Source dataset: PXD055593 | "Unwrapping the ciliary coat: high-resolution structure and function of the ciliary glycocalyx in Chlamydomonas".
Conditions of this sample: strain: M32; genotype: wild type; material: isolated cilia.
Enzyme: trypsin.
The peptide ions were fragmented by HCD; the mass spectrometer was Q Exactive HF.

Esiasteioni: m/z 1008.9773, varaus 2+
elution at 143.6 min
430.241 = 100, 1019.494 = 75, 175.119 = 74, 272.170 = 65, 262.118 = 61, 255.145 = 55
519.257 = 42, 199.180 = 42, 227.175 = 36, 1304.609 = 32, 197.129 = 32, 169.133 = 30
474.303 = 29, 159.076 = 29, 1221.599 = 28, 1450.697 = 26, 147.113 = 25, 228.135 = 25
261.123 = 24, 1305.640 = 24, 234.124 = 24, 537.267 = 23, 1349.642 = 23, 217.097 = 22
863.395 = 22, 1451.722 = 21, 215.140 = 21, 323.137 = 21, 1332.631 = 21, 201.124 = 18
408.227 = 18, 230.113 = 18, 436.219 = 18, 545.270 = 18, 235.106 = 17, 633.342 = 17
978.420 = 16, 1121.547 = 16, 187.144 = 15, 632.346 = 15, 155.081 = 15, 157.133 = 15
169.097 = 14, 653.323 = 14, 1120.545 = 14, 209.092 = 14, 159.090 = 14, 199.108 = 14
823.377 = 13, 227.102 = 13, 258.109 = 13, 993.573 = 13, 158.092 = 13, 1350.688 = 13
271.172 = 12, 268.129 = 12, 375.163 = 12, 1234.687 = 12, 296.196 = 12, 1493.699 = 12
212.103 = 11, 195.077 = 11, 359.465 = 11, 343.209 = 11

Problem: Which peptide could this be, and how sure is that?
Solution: {"SAFNFTQTTPVFMDSAPR": "99%"}

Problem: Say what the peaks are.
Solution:
- 175.119: y1
- 272.170: y2
- 343.209: y3
- 430.241: y4
- 545.270: y5
- 823.377: y7
- 1019.494: y9
- 1120.545: y10
- 1221.599: y11
- 1349.642: y12
- 1450.697: y13
- 159.076: b2
- 158.092: y1-NH3
- 255.145: y2-NH3
- 1332.631: y12-NH3
- 1121.547: y10 isotope

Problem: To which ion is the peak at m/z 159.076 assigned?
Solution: The peak at m/z 159.076 belongs to b2, i.e. the first 2 residues (SA), charge 1+.

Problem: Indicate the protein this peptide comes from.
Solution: Protein Flattop homolog (CFAP126, A8IVJ1), residues 71 to 88.

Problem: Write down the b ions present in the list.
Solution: b2.